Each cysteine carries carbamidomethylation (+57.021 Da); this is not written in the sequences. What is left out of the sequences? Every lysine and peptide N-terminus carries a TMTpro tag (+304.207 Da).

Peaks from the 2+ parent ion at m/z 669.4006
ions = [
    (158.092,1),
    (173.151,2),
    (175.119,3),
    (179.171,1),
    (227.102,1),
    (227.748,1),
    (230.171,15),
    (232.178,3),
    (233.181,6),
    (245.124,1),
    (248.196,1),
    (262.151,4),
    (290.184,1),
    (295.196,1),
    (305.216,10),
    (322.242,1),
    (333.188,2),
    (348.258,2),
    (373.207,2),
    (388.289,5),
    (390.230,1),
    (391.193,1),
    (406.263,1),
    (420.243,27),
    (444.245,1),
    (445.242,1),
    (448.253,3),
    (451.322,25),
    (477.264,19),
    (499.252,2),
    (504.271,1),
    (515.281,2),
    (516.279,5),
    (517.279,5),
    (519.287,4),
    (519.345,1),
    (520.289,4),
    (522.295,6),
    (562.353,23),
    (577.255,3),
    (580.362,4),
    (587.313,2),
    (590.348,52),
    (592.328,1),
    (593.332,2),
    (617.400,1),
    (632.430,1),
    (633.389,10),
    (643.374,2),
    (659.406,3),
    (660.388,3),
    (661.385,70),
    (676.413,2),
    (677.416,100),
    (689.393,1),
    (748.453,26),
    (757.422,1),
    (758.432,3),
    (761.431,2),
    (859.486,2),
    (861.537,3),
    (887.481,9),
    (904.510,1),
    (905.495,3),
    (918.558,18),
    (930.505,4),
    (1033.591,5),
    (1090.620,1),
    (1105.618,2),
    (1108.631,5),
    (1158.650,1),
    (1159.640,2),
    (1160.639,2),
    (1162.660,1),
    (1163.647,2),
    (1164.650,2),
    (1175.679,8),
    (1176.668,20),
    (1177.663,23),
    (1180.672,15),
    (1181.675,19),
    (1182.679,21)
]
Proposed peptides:
#1 DGLAPEK, very high, 99%
Molecular formula: C47[13C]14H102N10[15N]4O18
Bond coverage: 6 of 6
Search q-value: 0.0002
Source protein: Arginine/serine-rich coiled-coil protein 2 (RSRC2, Q7L4I2)
Organism: Homo sapiens
Measured neutral mass: 1336.787 Da
Peak annotations: {"int PE": 227.102, "intact tag": 305.216, "b1": 420.243, "y1": 451.322, "b2": 477.264, "a3": 562.353, "y2": 580.362, "b3": 590.348, "a4": 633.389, "b4-H2O": 643.374, "y3-H2O": 659.406, "b4": 661.385, "y3": 677.416, "y4": 748.453, "b5": 758.432, "a6": 859.486, "y5": 861.537, "b6": 887.481, "y6": 918.558}

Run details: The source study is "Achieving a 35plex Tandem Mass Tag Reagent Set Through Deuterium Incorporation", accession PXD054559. Species: Homo sapiens. The digesting enzyme was trypsin. Fragmentation was carried out by HCD.